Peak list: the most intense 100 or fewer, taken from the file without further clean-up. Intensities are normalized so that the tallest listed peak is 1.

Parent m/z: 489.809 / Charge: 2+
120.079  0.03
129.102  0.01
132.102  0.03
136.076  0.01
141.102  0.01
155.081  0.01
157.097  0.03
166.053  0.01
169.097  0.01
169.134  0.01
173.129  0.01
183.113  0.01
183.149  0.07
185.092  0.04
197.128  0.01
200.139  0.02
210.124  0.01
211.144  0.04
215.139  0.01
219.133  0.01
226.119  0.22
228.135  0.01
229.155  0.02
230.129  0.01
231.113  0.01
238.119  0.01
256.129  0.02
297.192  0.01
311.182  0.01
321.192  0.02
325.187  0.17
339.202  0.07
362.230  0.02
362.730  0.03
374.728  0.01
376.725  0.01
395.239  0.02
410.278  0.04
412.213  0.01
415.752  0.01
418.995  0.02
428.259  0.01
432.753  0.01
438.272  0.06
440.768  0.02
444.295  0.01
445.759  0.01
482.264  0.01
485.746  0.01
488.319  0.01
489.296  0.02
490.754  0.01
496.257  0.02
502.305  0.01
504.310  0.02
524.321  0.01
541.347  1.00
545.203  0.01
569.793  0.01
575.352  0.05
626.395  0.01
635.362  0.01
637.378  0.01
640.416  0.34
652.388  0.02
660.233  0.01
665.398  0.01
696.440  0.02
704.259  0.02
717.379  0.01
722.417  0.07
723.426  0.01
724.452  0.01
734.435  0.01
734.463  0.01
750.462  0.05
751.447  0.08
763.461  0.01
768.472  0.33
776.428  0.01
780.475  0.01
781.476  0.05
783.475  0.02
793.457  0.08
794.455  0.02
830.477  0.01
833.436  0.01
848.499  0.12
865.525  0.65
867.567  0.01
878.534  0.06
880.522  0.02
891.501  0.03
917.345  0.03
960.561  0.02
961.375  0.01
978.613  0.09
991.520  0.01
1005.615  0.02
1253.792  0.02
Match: LPQVPGRVL - very high, 99%
Chemical formula: C45H79N13O11
Theoretical neutral mass: 977.6022 Da
Explained intensity: 73%
Bond coverage: 7 of 8
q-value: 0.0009
Protein: Cullin-7 (CUL7, Q14999)
Residues: 242-250
Neutral mass: 977.603 Da
Order not shown by the fragments: G6-R7
Peak identities: 132.102 is y1, 155.081 is internal PG, 169.134 is internal VP-CO, 183.149 is a2, 197.128 is internal VP, 200.139 is internal QV-CO, 211.144 is b2, 226.119 is internal PQ, 228.135 is internal QV, 311.182 is internal PGR, 321.192 is b3-H2O, 325.187 is internal PQV, 339.202 is b3, 374.728 is b7++, 410.278 is a4, 415.752 is b8-NH3++, 438.272 is b4, 444.295 is y4, 524.321 is y5-NH3, 541.347 is y5, 635.362 is internal PQVPGR, 640.416 is y6, 751.447 is y7-NH3, 768.472 is y7, 848.499 is y8-NH3, 865.525 is y8, 978.613 is precursor

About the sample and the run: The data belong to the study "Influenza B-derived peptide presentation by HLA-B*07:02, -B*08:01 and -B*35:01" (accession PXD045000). Organism of origin: Homo sapiens. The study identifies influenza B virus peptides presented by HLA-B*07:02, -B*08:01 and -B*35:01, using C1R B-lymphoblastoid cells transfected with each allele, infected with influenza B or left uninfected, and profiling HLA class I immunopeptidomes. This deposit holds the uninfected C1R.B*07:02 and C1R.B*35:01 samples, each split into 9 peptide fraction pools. Recorded for this sample: strain: C1R.B*07:02; material: B-lymphoblastoid cells; genotype: transfected with HLA-B*07:02; treatment: uninfected; extract: HLA class I peptides immunopurified with W6/32 antibody; fraction: pool 8. Note that the peptides were measured with no protease digestion. Measurements were performed with Q Exactive as the instrument.